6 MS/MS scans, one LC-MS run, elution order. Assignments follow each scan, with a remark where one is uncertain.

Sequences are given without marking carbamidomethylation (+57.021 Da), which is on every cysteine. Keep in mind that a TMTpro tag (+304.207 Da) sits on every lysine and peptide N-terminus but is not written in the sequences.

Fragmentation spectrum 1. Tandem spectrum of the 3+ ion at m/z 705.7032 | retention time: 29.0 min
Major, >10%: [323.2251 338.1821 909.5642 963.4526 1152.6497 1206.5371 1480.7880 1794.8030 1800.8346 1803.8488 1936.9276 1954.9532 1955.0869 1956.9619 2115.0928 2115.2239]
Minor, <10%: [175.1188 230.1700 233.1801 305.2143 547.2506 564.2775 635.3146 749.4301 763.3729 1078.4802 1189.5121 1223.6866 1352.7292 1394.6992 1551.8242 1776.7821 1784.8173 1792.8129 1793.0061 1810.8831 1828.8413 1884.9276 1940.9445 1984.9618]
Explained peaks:
y1 +R 175.1188
y2 +Y 338.1821
y4 +PE 564.2775
y5 +A 635.3146
y6 +Q 763.3729
y8 +AE 963.4526
y9 +D 1078.4802
y10 +Q 1206.5371
b3 +GKD 909.5642
b5 +QD 1152.6497
b6 +A 1223.6866
b7 +E 1352.7292
b8 +Q 1480.7880
b9 +A 1551.8242
y4-NH3 547.2506
y10-NH3 1189.5121
precursor 2115.0928
intact tag 305.2143
Top hit: GKDQDAEQAPEYR (firm, 99%)

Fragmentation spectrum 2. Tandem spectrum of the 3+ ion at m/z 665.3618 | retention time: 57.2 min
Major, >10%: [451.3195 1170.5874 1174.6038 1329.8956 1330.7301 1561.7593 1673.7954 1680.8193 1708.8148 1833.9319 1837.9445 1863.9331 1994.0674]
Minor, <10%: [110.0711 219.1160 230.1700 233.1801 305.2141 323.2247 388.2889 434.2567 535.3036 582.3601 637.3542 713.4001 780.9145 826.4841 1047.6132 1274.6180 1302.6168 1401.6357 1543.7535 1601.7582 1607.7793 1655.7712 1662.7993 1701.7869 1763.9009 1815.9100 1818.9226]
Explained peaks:
y1 +K 451.3195
y9 1330.7301
y11++ +TE 780.9145
b1 +E 434.2567
b2 +T 535.3036
b9 1302.6168
b11 +IQ 1543.7535
a9 1274.6180
precursor 1994.0674
intact tag 305.2141
Top hit: ETEPGEAYVIQK with a sodium ion in place of a proton (+21.982 Da) (unlocalised) (speculative, 30%)

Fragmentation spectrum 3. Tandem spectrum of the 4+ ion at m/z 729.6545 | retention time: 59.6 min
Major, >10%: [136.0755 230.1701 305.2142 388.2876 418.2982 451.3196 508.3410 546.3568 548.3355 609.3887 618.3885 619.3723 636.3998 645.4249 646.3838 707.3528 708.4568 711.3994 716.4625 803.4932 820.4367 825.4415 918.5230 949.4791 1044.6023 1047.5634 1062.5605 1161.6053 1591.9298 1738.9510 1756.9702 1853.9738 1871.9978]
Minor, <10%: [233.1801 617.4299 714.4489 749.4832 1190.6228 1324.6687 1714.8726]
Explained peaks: none
Top hit: unknown

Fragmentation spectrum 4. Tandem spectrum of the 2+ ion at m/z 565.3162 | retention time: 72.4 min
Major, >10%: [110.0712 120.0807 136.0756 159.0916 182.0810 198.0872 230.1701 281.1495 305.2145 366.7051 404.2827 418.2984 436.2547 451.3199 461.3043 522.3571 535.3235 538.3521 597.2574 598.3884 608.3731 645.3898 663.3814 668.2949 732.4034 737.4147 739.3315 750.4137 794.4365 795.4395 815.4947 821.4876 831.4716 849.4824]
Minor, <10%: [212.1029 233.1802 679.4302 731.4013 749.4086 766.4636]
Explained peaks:
y1 +Y 182.0810
y2 +V 281.1495
b1 +M 436.2547
b2 +V 535.3235
b3 +Q 663.3814
b4 +S 750.4137
b5 +V 849.4824
b4-H2O 732.4034
b5-H2O 831.4716
a5 821.4876
immonium Y 136.0756
intact tag 305.2145
Top hit: MVQSVVY (firm, 99%)

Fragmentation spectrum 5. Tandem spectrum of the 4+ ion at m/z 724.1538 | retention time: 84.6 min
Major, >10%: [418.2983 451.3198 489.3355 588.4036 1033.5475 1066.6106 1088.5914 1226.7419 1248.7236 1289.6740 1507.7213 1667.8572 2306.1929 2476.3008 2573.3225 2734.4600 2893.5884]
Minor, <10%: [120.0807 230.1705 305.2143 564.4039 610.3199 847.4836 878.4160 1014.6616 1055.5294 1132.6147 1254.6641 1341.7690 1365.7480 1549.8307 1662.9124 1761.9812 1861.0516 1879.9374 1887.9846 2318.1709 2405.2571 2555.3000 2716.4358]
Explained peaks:
y1 +K 451.3198
y3 +KM 1014.6616
y5 +PD 1226.7419
y7 +WD[+21.9819] 1549.8307
y8 +I 1662.9124
y9 +V 1761.9812
y10 +V 1861.0516
y15 2306.1929
y16 +V 2405.2571
y17 +A 2476.3008
b1 +I 418.2983
b2 +A 489.3355
b3 +V 588.4036
b6 +GSD 847.4836
b8 +AD 1033.5475
b9 +V 1132.6147
b13 1667.8572
b15 +PD 1879.9374
precursor 2893.5884
intact tag 305.2143
Top hit: IAVGSDADVVIWDPDKMK plus a sodium ion in place of a proton (+21.982 Da), site not determined (good, 90%)

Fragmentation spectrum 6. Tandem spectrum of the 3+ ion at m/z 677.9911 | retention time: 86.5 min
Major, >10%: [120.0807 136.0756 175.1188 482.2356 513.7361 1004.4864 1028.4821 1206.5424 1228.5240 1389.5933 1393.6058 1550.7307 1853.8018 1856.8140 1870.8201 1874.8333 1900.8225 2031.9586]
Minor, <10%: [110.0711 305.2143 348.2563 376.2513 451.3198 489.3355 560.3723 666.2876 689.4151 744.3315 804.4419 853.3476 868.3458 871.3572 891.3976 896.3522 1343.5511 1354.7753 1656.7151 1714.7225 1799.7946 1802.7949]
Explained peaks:
y1 +R 175.1188
y4 +YSG 482.2356
y6 +FD 744.3315
y7 +F 891.3976
y8 +I 1004.4864
y10 +SD[+21.9819] 1228.5240
y11 +D 1343.5511
y14 +LAE 1656.7151
b1 +A 376.2513
b2 +L 489.3355
b3 +A 560.3723
b4 +E 689.4151
b5 +D 804.4419
b7 +SD[+21.9819] 1028.4821
b11 1550.7307
a1 348.2563
precursor 2031.9586
immonium F 120.0807
immonium Y 136.0756
intact tag 305.2143
Top hit: ALAEDSDIFFDYSGR, carrying a sodium ion in place of a proton (+21.982 Da) at an undetermined site (good, 90%)

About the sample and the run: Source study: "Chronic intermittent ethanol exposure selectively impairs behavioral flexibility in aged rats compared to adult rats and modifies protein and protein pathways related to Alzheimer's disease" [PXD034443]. Sample: Rattus norvegicus. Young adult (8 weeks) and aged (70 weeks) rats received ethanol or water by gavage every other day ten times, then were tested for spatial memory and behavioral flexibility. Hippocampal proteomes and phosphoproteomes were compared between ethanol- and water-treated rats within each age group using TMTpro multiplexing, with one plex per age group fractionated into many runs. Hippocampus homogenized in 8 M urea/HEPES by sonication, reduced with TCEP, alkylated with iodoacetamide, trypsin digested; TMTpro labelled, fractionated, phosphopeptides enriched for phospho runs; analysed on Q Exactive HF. Sample details: material: hippocampus; time: aged (70 weeks old at start); tmt mix: ethanol gavage and water gavage rats; fraction: 17. The protease here was trypsin. Note that the instrument was Q Exactive HF.